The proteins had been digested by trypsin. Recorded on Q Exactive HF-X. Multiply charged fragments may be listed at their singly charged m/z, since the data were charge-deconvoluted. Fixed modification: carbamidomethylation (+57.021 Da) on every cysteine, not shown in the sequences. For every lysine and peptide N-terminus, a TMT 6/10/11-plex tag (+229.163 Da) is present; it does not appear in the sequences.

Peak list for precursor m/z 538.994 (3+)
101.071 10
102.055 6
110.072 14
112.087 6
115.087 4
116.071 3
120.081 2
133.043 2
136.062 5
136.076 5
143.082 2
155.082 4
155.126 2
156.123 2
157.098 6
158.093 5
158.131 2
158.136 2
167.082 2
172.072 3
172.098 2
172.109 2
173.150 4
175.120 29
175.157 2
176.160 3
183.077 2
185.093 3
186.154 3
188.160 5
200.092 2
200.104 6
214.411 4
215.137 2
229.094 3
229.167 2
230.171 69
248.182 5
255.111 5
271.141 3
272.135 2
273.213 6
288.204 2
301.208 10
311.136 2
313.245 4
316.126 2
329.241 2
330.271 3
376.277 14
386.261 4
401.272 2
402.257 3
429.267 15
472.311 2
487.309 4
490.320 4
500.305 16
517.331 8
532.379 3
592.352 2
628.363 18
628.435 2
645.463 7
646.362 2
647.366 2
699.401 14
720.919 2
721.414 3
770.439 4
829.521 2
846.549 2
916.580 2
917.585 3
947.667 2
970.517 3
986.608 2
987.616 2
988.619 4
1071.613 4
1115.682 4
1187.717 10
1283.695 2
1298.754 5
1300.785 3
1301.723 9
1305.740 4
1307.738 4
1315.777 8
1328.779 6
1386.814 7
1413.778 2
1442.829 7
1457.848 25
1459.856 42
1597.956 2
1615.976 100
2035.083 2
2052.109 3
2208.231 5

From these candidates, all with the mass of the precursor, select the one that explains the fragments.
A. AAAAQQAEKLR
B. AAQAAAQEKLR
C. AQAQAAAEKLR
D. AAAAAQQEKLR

C
How many b and y ions match? 8 for A, 9 for B, 13 for C and 6 for D.

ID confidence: high
What each peak is: 230.171 (cleaved tag) | 175.120 (y1) | 628.363 (b4) | 500.305 (b3) | 429.267 (b2) | 699.401 (b5) | 101.071 (imm Q) | 301.208 (b1) | 645.463 (y3) | 273.213 (a1) | 102.055 (imm E) | 112.087 (imm R-17) | 158.093 (y1-17) | 1115.682 (y8) | 770.439 (b6) | 970.517 (b8) | 271.141 (internal-AQA) | 288.204 (y2) | 987.616 (y7) | 628.435 (y3-17) | 472.311 (a3) | 401.272 (a2) | 916.580 (y6)